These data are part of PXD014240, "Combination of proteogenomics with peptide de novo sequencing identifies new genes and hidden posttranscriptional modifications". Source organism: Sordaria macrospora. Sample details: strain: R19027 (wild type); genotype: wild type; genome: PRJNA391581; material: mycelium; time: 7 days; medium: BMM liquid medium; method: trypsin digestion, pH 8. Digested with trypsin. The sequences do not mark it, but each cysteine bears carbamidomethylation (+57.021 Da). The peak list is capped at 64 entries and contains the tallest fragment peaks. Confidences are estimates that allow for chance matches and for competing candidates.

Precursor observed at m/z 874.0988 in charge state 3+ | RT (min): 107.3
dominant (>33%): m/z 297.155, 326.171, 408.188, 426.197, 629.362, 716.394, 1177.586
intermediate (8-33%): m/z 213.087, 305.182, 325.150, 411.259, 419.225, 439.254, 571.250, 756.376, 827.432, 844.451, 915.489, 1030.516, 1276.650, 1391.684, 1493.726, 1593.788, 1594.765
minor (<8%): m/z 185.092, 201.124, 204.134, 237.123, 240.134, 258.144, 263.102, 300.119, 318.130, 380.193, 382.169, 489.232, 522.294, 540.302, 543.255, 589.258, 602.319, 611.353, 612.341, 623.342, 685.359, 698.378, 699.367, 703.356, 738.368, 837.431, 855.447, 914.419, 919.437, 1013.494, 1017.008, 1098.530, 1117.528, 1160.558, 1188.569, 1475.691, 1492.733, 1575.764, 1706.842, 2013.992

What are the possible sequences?
[Gln->pyro-Glu]-QGGVTYPDLITTDVFDAQSPLNTGK
Conf.: 0.99
Competing matches: none close

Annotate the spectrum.
204.134 = y2, 305.182 = y3, 419.225 = y4, 629.362 = y6, 716.394 = y7, 844.451 = y8, 915.489 = y9, 1030.516 = y10, 1177.586 = y11, 1276.650 = y12, 1391.684 = y13, 1492.733 = y14, 1593.788 = y15, 325.150 = b4, 426.197 = b5, 589.258 = b6, 914.419 = b9, 258.144 = y5-17^2, 611.353 = y6-18, 612.341 = y6-17, 698.378 = y7-18, 699.367 = y7-17, 827.432 = y8-17, 1013.494 = y10-17, 1160.558 = y11-17, 1475.691 = y14-17, 1575.764 = y15-18, 408.188 = b5-18, 571.250 = b6-18, 297.155 = a4, 185.092 = int SP, 201.124 = int VT, 213.087 = int PD, 263.102 = int FD, 300.119 = int TTD-18, 318.130 = int TTD, 326.171 = int PDL, 439.254 = int PDLI, 489.232 = int YPDL, 540.302 = int PDLIT, 1493.726 = y14 M+1

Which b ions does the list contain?
b4, b5, b6 and b9.

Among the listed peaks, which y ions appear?
y2, y3, y4, y6, y7, y8, y9, y10, y11, y12, y13, y14 and y15.

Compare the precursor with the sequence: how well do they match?
From the calculated m/z, 874.0974, an error of +1.6 ppm follows.